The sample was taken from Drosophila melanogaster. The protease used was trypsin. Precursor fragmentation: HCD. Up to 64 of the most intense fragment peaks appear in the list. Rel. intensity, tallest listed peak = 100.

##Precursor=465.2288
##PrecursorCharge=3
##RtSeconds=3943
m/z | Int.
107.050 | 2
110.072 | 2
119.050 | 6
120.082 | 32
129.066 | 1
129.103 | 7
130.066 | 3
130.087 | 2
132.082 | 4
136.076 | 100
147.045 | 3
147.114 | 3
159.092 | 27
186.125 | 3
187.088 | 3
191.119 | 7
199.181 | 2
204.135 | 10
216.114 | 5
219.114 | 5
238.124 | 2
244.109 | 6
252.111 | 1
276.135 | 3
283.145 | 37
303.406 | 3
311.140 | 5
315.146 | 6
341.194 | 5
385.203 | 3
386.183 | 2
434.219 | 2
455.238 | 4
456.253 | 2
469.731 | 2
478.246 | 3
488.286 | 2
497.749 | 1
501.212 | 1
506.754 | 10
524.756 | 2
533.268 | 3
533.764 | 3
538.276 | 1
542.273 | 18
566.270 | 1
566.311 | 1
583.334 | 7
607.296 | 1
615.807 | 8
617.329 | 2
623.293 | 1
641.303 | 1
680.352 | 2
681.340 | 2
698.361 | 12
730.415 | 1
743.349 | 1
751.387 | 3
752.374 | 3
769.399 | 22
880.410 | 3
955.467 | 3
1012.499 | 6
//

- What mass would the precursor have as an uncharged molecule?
  In daltons, 1392.665, from (m/z − 1.00728) × 3.

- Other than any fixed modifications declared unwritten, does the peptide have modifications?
  No, there is none to report.

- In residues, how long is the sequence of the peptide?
  It has 12 residues.

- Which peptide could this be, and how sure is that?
  - YFAGWADKNHGK, high, 99%

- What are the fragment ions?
  y1 at 147.114; y2 at 204.135; y3 at 341.194; y4 at 455.238; y5 at 583.334; y6 at 698.361; y7 at 769.399; y7++ at 385.203; y8++ at 478.246; y9 at 1012.499; y9++ at 506.754; y10++ at 542.273; y11++ at 615.807; b2 at 311.140; y1-H2O at 129.103; y1-NH3 at 130.087; y2-H2O at 186.125; y5-NH3 at 566.311; y6-H2O at 680.352; y6-NH3 at 681.340; y7-H2O at 751.387; y7-NH3 at 752.374; y8-NH3++ at 469.731; y9-H2O++ at 497.749; y10-H2O++ at 533.268; y10-NH3++ at 533.764; y11-NH3++ at 607.296; a2 at 283.145; AG internal at 129.066; FA-CO internal at 191.119; GW-CO internal at 216.114; FA internal at 219.114; GW internal at 244.109; NH internal at 252.111; FAG internal at 276.135; AGW internal at 315.146; AGWA internal at 386.183; imm H at 110.072; imm F at 120.082; imm Y at 136.076; imm W at 159.092

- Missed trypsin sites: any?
  1 missed: after K8.

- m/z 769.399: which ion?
  The peak at m/z 769.399 is the ion y7, which here means the last 7 residues (ADKNHGK), charge 1+.

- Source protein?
  aldehyde dehydrogenase (NAD(+)) (Q4QPQ0), residues 194 to 205 (shared; other genes: 2).

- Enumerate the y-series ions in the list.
  y1, y2, y3, y4, y5, y6, y7, y8, y9, y10 and y11.